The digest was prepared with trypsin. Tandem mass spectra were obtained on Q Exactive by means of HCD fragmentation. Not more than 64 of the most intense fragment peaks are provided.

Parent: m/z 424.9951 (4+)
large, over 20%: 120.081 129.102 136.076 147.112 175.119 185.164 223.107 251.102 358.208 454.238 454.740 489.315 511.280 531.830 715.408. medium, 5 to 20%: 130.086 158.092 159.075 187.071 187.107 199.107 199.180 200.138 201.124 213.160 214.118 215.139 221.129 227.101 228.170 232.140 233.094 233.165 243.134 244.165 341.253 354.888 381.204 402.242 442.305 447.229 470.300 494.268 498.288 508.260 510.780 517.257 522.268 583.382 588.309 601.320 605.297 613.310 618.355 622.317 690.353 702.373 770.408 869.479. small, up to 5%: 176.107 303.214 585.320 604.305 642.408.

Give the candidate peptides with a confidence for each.
IVKLEVDANPESVKR - 0.99

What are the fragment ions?
y1+ 175.12
y2+ 303.21
y4+ 489.32
y5+ 618.36
y6+ 715.41
y6++ 358.21
y9++ 508.26
y11++ 622.32
b2+ 213.16
b3+ 341.25
b5+ 583.38
y1-NH3+ 158.09
y11-H2O++ 613.31
a2+ 185.16
int VKLE 470.30

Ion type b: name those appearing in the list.
b2, b3 and b5.

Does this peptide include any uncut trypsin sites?
Missed cleavages: 2; C-terminal to K3 and K14.

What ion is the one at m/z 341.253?
That peak, m/z 341.253, is b3+: the first 3 residues (IVK), charge 1+.